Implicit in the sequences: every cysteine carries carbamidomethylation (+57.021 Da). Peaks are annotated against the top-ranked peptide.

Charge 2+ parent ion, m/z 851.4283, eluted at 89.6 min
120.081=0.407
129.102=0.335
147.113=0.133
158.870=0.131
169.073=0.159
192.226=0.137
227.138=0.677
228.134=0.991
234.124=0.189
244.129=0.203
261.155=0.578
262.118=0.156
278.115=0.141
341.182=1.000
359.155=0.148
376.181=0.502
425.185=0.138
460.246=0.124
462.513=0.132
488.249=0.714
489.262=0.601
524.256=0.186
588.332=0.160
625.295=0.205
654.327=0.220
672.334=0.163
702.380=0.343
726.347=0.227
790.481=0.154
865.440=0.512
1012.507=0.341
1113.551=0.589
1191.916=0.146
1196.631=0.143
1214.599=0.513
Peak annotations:
y1	147.113
y2	261.155
y3	376.181
y4	489.262
y5	588.332
y6	702.380
y7	865.440
y8	1012.507
y9	1113.551
y10	1214.599
b2	227.138
b3	341.182
b4	488.249
y1-H2O	129.102
y2-NH3	244.129
y3-NH3	359.155
b6-H2O	672.334
internal LN	228.134
internal NF-CO	234.124
internal NF	262.118
internal YN	278.115
Imm-F	120.081
Top candidate: [+42.0106]-ALNFTTFYNVIDNK
Est. probability: 99%
Modified residues: acetylation on the N-terminus | Elemental formula: C79H116N18O24 | Explained intensity: 82% | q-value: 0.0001 | Order not shown by the fragments: A1-L2

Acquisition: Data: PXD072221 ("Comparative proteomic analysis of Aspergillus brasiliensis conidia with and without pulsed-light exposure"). Sample from Aspergillus brasiliensis CBS 101740. The sample: strain: CBS 101740; material: conidia; treatment: untreated control; dose: 0 J/cm2. The peptides result from digestion with trypsin. Which instrument? Q Exactive HF.